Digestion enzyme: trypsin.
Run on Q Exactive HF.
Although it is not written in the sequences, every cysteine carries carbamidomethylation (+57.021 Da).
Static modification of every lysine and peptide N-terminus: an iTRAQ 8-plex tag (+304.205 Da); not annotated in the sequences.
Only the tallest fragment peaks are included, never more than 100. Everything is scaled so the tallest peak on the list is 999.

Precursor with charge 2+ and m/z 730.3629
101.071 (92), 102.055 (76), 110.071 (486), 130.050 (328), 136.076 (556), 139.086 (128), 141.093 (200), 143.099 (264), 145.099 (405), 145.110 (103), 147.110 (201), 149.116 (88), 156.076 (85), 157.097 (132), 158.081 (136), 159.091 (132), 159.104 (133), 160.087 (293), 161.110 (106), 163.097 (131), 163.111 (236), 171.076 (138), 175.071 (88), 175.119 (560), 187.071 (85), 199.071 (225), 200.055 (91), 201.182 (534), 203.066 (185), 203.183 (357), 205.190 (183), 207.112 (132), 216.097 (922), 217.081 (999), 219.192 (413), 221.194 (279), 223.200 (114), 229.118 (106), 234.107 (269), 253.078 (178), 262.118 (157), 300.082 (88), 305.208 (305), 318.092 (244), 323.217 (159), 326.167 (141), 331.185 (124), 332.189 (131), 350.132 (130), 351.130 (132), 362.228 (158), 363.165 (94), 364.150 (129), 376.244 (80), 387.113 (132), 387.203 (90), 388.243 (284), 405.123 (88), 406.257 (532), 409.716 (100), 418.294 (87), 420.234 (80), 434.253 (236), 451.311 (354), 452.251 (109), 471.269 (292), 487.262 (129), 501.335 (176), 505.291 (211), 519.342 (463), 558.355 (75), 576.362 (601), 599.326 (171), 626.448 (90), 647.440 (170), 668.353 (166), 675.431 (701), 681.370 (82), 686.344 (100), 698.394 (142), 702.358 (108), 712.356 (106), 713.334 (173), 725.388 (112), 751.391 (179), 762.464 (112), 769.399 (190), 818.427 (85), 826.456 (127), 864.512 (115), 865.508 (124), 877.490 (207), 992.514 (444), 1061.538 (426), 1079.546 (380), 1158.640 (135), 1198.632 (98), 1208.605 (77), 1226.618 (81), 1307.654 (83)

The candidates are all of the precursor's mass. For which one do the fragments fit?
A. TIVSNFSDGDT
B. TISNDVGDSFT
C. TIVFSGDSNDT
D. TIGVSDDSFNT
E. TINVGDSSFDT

D. b and y ions matched in the spectrum: 2 for A, 2 for B, 2 for C, 10 for D and 2 for E.

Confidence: 99%
Peak annotations: 102.055 is y_1-H2O, 216.097 is y_2-H2O, 217.081 is y_2-NH3, 234.107 is y_2, 300.082 is internal SDD-H2O, 318.092 is internal SDD, 350.132 is internal DSF, 363.165 is y_3-H2O, 364.150 is y_3-NH3, 405.123 is internal SDDS, 406.257 is b_1, 501.335 is b_2-H2O, 519.342 is b_2, 558.355 is b_3-H2O, 576.362 is b_3, 647.440 is a_4, 675.431 is b_4, 762.464 is b_5, 877.490 is b_6, 992.514 is b_7, 1061.538 is b_8-H2O, 1079.546 is b_8, 1208.605 is b_9-H2O, 1226.618 is b_9